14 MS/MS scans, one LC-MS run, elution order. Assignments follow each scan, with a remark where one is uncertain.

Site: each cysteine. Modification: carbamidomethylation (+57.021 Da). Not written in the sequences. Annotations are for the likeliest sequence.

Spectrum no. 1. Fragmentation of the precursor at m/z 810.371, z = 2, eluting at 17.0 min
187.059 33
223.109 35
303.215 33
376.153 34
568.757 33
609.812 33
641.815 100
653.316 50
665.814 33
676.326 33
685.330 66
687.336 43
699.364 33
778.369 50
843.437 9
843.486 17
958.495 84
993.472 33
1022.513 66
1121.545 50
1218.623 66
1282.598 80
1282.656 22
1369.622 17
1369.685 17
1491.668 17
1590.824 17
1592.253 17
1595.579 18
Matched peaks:
a2 223.109
y2 303.215
internal PYD 376.153
y10-CH4SO^2 609.812
y10^2 641.815
y11-H2O^2 676.326
y11^2 685.330
y8-CH4SO 958.495
y8 1022.513
y10-CH4SO 1218.623
y10 1282.598
y11 1369.622
First choice: SYSPYDM[Oxidation]QESIRK
How sure: probable, 90%
Also possible: nothing close

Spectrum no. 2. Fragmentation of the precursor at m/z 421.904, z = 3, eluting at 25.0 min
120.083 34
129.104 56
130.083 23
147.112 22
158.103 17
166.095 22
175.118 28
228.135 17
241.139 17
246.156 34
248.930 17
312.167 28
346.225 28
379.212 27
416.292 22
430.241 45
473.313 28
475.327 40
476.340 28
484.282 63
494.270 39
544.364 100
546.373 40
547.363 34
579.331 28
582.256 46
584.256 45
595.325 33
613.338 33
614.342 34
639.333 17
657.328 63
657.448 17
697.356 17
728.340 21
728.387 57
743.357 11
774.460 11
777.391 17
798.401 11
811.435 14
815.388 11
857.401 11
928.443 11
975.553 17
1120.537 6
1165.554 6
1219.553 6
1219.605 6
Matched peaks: none
First choice: no reliable match

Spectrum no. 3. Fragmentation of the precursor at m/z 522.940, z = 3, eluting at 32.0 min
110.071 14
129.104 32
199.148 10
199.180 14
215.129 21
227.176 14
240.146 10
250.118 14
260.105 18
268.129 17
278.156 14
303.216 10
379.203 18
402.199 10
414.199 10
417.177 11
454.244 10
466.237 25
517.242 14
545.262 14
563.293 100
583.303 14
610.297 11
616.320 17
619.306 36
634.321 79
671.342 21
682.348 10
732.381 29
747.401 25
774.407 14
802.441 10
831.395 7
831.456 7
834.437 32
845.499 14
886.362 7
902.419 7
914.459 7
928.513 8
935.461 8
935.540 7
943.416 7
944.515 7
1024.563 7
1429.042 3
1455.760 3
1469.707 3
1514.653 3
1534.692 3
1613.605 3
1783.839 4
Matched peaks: none
First choice: no peptide assigned

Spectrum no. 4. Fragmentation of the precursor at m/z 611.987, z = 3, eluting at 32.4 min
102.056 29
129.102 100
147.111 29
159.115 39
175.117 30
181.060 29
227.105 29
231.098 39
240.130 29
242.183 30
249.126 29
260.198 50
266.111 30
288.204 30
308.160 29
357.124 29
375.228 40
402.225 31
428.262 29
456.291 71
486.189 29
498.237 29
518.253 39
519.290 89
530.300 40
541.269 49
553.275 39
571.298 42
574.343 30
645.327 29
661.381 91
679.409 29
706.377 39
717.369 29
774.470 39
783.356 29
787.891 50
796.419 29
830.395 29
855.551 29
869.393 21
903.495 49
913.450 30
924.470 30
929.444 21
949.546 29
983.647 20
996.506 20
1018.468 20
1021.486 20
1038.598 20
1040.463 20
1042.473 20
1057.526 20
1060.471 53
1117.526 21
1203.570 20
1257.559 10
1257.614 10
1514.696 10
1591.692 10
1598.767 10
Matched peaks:
Imm-E 102.056
y1-H2O 129.102
y1 147.111
y2 260.198
y3 375.228
y6 661.381
y7 774.470
b15^2 787.891
b8 830.395
b10-H2O 1042.473
b10 1060.471
First choice: [Acetyl]-ADTKVDSATEISAKDLK
How sure: probable, 90%
Also possible: nothing close

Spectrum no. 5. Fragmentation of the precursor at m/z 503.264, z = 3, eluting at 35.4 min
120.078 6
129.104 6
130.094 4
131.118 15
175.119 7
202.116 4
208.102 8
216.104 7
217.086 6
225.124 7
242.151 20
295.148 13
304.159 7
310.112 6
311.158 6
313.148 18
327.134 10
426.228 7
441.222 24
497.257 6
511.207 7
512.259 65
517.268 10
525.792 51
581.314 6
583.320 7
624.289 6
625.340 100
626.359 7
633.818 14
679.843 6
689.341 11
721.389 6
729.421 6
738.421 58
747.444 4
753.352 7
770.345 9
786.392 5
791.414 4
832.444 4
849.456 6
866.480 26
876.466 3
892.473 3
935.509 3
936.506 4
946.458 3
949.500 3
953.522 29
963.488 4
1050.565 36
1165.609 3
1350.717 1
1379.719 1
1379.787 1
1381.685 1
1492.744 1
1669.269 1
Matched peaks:
y1 175.119
b2-NH3 225.124
b2 242.151
y2 304.159
y3 441.222
prec-H2O^3 497.257
y4 512.259
y9-NH3^2 517.268
y9^2 525.792
b6-H2O 624.289
y5 625.340
y11^2 633.818
y12-NH3^2 689.341
y6-NH3 721.389
y6 738.421
b7-NH3 753.352
y7-NH3 849.456
y7 866.480
y8-H2O 935.509
y8-NH3 936.506
y8 953.522
y9 1050.565
y10 1165.609
First choice: LQTDPSQILAHER
How sure: secure, 99%
Also possible: nothing close

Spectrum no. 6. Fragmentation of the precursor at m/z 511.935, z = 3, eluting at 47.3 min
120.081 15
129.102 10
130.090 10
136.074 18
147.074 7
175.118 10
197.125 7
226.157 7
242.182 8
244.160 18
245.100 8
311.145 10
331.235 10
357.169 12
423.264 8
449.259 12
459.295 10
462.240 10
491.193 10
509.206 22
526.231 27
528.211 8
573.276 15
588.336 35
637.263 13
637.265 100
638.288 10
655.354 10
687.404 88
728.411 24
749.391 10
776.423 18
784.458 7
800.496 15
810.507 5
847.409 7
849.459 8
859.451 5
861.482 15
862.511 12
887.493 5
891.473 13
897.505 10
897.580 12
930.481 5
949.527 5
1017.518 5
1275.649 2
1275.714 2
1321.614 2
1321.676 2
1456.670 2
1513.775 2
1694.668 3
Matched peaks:
y1-H2O 129.102
Imm-Y 136.074
b2 245.100
y3 331.235
y4 459.295
b4-H2O 491.193
b4 509.206
y5 588.336
b5 637.265
y6 687.404
y7 800.496
b7 847.409
First choice: M[Oxidation]PTYQPLVEQAIK
How sure: secure, 99%
Also possible: nothing close

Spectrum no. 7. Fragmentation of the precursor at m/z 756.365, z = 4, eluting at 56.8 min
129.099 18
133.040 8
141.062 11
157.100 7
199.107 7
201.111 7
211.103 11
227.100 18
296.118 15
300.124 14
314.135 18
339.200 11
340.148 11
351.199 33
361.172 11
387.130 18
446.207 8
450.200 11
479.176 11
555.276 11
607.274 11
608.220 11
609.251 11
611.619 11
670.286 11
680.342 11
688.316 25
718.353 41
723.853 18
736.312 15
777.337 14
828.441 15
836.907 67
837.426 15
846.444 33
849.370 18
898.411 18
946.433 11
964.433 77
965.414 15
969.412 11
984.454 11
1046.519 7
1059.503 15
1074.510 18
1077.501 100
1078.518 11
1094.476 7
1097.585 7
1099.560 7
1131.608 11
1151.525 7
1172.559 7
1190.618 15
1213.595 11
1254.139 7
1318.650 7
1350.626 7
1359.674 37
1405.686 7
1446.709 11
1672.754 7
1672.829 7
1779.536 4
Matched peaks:
internal PE-CO 199.107
b2-H2O 211.103
internal PE 227.100
internal PES 314.135
b3-H2O 339.200
y3 351.199
internal CPE 387.130
internal SEDF 479.176
b5-H2O 555.276
y16^3 611.619
y12^2 680.342
b6 688.316
y6 718.353
y13^2 723.853
y7-H2O 828.441
y15^2 836.907
y7 846.444
b8-H2O 946.433
b8 964.433
b9-H2O 1059.503
b9 1077.501
b10-H2O 1172.559
b11 1350.626
y12 1359.674
y13 1446.709
y15 1672.829
First choice: DLKSEDFELICPESPDTTVKHTEFGK
How sure: probable, 90%
Also possible: nothing close

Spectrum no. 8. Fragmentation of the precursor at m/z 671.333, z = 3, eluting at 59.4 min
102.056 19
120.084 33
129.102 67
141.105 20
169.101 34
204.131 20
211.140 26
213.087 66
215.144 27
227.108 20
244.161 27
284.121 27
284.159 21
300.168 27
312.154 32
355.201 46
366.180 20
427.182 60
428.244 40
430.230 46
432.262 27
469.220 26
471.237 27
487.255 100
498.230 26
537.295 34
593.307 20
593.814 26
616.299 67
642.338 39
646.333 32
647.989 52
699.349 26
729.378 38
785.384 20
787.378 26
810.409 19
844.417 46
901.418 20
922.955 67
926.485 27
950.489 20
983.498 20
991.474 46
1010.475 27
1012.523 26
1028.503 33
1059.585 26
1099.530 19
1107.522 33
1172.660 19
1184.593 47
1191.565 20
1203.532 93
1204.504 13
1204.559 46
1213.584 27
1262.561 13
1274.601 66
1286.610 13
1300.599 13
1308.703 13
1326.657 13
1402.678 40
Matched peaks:
Imm-E 102.056
Imm-F 120.084
y1-H2O 129.102
a2 141.105
y2 204.131
y4 430.230
y5 487.255
y6 616.299
y7 729.378
y8 844.417
y9 991.474
y11 1203.532
y12 1274.601
y13 1402.678
First choice: APNVDIKAPDFDIEGPEGK
How sure: secure, 99%
Also possible: nothing close

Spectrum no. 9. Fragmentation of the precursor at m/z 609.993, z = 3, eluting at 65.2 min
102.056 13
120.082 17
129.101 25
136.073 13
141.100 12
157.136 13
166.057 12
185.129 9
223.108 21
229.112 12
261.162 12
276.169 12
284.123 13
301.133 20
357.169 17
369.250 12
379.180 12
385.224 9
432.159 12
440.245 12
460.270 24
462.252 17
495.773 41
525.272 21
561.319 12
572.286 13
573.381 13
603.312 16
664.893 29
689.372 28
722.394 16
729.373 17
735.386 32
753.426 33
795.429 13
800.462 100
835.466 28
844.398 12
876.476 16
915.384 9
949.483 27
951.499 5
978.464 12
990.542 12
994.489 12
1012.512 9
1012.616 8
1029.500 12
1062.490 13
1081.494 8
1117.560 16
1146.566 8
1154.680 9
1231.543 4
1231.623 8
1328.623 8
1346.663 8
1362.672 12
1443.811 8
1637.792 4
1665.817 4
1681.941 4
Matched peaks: none
First choice: unassigned

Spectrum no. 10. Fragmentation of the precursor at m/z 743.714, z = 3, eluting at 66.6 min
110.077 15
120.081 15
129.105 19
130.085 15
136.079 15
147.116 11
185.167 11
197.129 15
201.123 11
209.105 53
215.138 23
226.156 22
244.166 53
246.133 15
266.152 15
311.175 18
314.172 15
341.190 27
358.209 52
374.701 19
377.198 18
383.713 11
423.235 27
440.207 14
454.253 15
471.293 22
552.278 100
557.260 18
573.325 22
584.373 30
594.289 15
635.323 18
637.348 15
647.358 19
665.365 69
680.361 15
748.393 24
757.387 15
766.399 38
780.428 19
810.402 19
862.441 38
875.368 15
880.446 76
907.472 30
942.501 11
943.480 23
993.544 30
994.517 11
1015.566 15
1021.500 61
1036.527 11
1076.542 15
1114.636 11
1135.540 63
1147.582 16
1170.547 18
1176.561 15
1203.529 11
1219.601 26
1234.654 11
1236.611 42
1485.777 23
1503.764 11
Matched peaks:
y1-NH3 130.085
internal TI-H2O 197.129
b2 209.105
internal TI 215.138
y2-H2O 226.156
y2 244.166
y3 358.209
b7-H2O^2 374.701
b7^2 383.713
b4 423.235
y4 471.293
b5 552.278
y5 584.373
b6-H2O 647.358
b6 665.365
b7-H2O 748.393
b7 766.399
b8-H2O 862.441
b8 880.446
y7 907.472
b9 993.544
y8 1021.500
y9 1135.540
y10-NH3 1219.601
y10 1236.611
First choice: HATIEITNLTNNYCLLNPK
How sure: secure, 99%
Also possible: nothing close

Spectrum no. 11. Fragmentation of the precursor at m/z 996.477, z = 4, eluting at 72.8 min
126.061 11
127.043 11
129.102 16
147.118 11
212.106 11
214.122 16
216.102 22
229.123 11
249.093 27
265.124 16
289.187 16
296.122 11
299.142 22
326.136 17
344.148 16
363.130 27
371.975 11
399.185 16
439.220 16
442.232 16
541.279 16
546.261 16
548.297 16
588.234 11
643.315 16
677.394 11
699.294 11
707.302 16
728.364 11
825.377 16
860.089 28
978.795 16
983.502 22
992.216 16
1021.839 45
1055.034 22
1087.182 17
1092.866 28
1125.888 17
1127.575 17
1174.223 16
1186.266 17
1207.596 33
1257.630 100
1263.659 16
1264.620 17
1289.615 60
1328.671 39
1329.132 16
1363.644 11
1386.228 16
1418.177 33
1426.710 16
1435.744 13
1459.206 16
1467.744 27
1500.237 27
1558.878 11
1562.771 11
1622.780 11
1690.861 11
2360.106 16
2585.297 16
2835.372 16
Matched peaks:
y1-H2O 129.102
b2 216.102
y3 289.187
b3 363.130
internal VNVE 442.232
b7 707.302
y22^3 860.089
y26^3 978.795
prec-NH3^4 992.216
y27^3 1021.839
y18^2 1055.034
y29^3 1092.866
y30^3 1125.888
y33^3 1207.596
y22-CH4SO^2 1257.630
y11 1263.659
y22^2 1289.615
y25^2 1418.177
y26-NH3^2 1459.206
y26^2 1467.744
y14-CH4SO 1562.771
y23-CH4SO 2585.297
y25 2835.372
First choice: SQM[Oxidation]TGSVNVEVDAAPQEDLNRVM[Oxidation]SEIREQYEGVAAK
How sure: probable, 90%
Also possible: nothing close

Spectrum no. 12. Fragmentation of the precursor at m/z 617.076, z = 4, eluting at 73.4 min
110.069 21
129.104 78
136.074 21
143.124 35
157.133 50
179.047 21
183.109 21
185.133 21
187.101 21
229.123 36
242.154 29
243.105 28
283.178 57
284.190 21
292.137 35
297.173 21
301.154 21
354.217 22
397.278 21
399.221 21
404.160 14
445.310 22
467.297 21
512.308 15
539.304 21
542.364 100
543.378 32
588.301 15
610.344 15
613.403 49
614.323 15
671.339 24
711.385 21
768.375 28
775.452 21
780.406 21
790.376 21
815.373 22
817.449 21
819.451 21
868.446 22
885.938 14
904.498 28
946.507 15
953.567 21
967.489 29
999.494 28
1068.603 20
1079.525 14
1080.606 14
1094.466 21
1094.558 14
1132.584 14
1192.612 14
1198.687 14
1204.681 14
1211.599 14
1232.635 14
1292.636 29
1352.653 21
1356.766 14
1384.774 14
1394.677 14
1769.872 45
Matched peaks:
y1-H2O 129.104
a2 157.133
b3 242.154
internal PGK 283.178
internal LGII 397.278
internal GIID 399.221
internal DKC 404.160
y4 445.310
y5 542.364
y6 613.403
y14^2 768.375
y8 817.449
y9 904.498
y18-CH4SO^2 967.489
y18^2 999.494
y11-CH4SO 1068.603
b21-H2O^2 1094.558
y11 1132.584
y12 1292.636
y16 1769.872
First choice: ALGIIDLFSDKCDLSGM[Oxidation]APGKLK
How sure: secure, 99%
Also possible: nothing close

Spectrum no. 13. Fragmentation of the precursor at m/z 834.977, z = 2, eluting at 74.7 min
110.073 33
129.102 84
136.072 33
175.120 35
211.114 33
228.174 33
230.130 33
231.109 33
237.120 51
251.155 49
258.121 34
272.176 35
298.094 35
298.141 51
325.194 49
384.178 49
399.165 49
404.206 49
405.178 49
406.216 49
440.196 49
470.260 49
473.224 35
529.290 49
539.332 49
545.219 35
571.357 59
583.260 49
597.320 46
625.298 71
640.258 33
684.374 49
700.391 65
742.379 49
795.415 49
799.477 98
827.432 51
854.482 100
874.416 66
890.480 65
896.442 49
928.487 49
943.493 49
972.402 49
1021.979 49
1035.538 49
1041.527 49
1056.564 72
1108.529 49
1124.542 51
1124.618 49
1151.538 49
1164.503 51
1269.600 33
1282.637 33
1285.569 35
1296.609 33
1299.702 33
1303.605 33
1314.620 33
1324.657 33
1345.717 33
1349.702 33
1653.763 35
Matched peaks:
y1 175.120
b2 228.174
y2 272.176
b3-NH3 325.194
y8 928.487
y9 1056.564
First choice: KVNAVTKPDSFPLPR
How sure: uncertain, 50%
Also possible: nothing close

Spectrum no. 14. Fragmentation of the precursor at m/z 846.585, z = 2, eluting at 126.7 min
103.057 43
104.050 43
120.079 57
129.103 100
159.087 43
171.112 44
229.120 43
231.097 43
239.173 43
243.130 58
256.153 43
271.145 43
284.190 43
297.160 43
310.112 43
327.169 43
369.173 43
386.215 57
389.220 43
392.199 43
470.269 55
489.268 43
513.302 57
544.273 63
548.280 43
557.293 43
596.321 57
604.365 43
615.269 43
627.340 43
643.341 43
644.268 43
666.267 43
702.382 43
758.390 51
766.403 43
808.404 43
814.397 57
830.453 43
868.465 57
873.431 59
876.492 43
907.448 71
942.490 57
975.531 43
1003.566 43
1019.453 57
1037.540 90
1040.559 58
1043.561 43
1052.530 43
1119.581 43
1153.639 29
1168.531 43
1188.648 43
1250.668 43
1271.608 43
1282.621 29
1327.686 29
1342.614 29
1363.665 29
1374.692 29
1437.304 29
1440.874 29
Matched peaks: none
First choice: unidentified

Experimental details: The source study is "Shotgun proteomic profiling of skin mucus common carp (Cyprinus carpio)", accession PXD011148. The sample was obtained from Cyprinus carpio. The sample was digested using trypsin. Data were collected on TripleTOF 5600.